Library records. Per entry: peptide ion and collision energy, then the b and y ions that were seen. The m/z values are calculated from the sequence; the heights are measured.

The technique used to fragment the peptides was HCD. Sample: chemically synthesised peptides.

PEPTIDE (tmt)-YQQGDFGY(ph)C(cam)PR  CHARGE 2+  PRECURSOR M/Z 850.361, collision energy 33
BEGIN PEAKS
175.119 150 y1
272.172 250 y2
393.234 460 b1
432.202 70 y3
521.292 340 b2
649.351 210 b3
675.232 20 y4
706.372 80 b4
732.253 130 y5
821.399 999 b5
879.322 979 y6
968.468 110 b6
994.349 50 y7
1025.489 140 b7
1051.370 200 y8
1268.519 160 b8
1428.549 90 b9
1525.602 80 b10
END PEAKS

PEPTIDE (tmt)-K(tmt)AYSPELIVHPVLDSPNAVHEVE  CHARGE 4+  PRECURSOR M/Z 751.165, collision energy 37
BEGIN PEAKS
148.060 50 y1
294.218 10 b1++
329.736 20 b2++
411.268 50 b3++
454.784 80 b4++
513.230 190 y4
532.989 110 b10+++
565.340 40 b11+++
567.832 410 b6++
587.428 20 b1
598.362 110 b12+++
612.299 20 y5
624.374 999 b7++
636.057 90 b13+++
674.399 190 b14+++
680.916 869 b8++
683.336 20 y6
703.410 230 b15+++
730.450 509 b9++
773.775 320 b17+++
797.454 200 b18+++
798.979 110 b10++
830.477 30 b19+++
894.432 60 y8
908.561 30 b4
981.464 60 y9
1011.095 20 b14++
1054.611 40 b15++
1096.491 30 y10
1134.656 20 b6
1160.159 20 b17++
1195.678 20 b18++
1209.575 60 y11
1247.740 40 b7
1308.643 20 y12
1360.824 40 b8
1405.696 40 y13
1459.892 40 b9
END PEAKS

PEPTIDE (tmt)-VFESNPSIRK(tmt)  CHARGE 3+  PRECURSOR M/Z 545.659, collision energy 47
BEGIN PEAKS
323.234 40 y3++
329.239 719 b1
376.276 999 y1
415.276 190 y5++
472.298 150 y6++
476.307 500 b2
515.814 130 y7++
532.377 40 y2
580.335 60 y8++
605.350 539 b3
653.869 160 y9++
692.382 340 b4
806.425 360 b5
829.546 170 y5
903.477 30 b6
943.589 30 y6
990.509 50 b7
1030.621 90 y7
1103.593 30 b8
1159.663 40 y8
1306.732 100 y9
END PEAKS

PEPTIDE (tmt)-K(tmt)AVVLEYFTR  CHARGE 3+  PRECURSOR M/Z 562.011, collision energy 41
BEGIN PEAKS
175.119 440 y1
276.167 70 y2
294.218 230 b1++
329.736 460 b2++
379.270 569 b3++
423.235 70 y3
428.805 549 b4++
485.347 360 b5++
549.868 999 b6++
586.298 330 y4
587.428 50 b1
631.400 170 b7++
658.465 70 b2
704.934 20 b8++
715.341 150 y5
755.458 40 b9++
757.534 80 b3
828.425 210 y6
856.602 70 b4
927.493 200 y7
969.686 40 b5
1026.562 80 y8
1097.599 180 y9
1261.792 10 b7
END PEAKS

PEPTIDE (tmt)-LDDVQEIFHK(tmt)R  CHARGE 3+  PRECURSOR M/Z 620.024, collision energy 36
BEGIN PEAKS
175.119 888 y1
335.222 111 y3++
343.254 333 b1
408.756 111 y4++
458.281 444 b2
465.298 666 y5++
573.308 999 b3
643.383 888 y8++
669.436 111 y3
672.377 444 b4
700.896 444 y9++
758.409 444 y10++
800.435 333 b5
816.504 333 y4
842.477 555 b10++
929.478 555 b6
1042.562 222 b7
1189.630 222 b8
END PEAKS

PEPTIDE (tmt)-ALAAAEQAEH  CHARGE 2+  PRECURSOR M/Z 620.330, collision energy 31
BEGIN PEAKS
156.077 999 y1
285.119 190 y2
301.207 270 b1
356.156 140 y3
414.291 80 b2
484.215 40 y4
485.328 280 b3
613.258 20 y5
627.403 320 b5
756.445 659 b6
884.504 190 b7
955.541 210 b8
1084.584 500 b9
END PEAKS

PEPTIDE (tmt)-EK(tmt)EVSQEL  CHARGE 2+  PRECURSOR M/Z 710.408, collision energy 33
BEGIN PEAKS
132.102 30 y1
261.145 20 y2
359.213 70 b1
389.203 10 y3
472.794 280 b4++
476.235 20 y4
516.310 180 b5++
580.340 490 b6++
644.861 999 b7++
716.471 30 b2
845.513 60 b3
944.582 60 b4
1031.614 50 b5
1061.604 40 y7
1159.672 30 b6
END PEAKS

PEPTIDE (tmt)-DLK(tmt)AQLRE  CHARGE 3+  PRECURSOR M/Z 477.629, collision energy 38
BEGIN PEAKS
148.060 75 y1
304.162 60 y2
345.197 373 b1
408.273 432 b3++
417.246 45 y3
443.792 567 b4++
458.281 164 b2
487.303 104 y6++
507.821 999 b5++
543.845 552 y7++
545.304 60 y4
564.363 328 b6++
616.341 104 y5
END PEAKS

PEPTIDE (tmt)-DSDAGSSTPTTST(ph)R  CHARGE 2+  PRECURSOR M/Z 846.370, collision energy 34
BEGIN PEAKS
175.119 460 y1
345.197 340 b1
432.229 60 b2
547.256 999 b3
618.293 150 b4
675.315 90 b5
762.347 220 b6
849.379 170 b7
950.426 450 b8
1047.479 350 b9
1249.575 190 b11
END PEAKS

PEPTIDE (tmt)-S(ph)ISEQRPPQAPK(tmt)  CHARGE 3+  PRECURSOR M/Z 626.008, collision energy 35
BEGIN PEAKS
237.168 50 y2++
376.276 350 y1
385.242 120 y5++
397.169 400 b1
433.768 759 y6++
473.328 999 y2
505.747 270 b6++
511.819 100 y7++
544.366 210 y3
575.848 879 y8++
640.370 120 y9++
672.424 90 y4
683.886 260 y10++
726.327 120 b4
740.428 260 y11++
769.477 150 y5
866.530 470 y6
END PEAKS

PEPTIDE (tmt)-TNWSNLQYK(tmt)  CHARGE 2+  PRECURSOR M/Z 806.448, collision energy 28
BEGIN PEAKS
331.218 619 b1
376.276 999 y1
445.261 539 b2
539.339 729 y2
631.340 609 b3
667.398 450 y3
718.372 240 b4
780.482 260 y4
832.415 460 b5
894.525 300 y5
945.499 260 b6
981.557 579 y6
1073.558 529 b7
1167.636 340 y7
1236.621 250 b8
1281.679 400 y8
END PEAKS

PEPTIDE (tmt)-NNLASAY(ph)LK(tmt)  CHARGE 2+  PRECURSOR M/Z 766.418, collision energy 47
BEGIN PEAKS
344.213 729 b1
376.276 509 y1
458.256 999 b2
489.360 170 y2
571.340 430 b3
642.377 300 b4
729.409 210 b5
732.389 50 y3
800.446 130 b6
803.427 40 y4
890.459 50 y5
961.496 20 y6
END PEAKS

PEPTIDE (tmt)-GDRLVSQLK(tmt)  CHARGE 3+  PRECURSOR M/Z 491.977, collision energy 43
BEGIN PEAKS
279.664 490 b3++
287.192 100 b1
336.206 70 b4++
376.276 999 y1
385.740 60 b5++
402.219 400 b2
429.256 70 b6++
489.360 599 y2
493.285 250 b7++
536.856 180 y7++
549.827 60 b8++
558.320 60 b3
594.369 10 y8++
617.418 140 y3
671.404 20 b4
704.450 370 y4
770.472 20 b5
803.519 80 y5
857.504 50 b6
916.603 60 y6
985.563 50 b7
1098.647 20 b8
END PEAKS

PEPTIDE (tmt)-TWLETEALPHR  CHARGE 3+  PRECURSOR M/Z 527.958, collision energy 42
BEGIN PEAKS
156.593 20 y2++
175.119 599 y1
205.119 150 y3++
312.178 160 y2
331.218 400 b1
409.231 999 y3
517.297 809 b2
522.315 190 y4
593.352 430 y5
630.381 549 b3
704.377 40 b10++
722.394 160 y6
759.424 350 b4
823.442 160 y7
860.472 100 b5
952.485 30 y8
989.514 90 b6
1060.551 30 b7
END PEAKS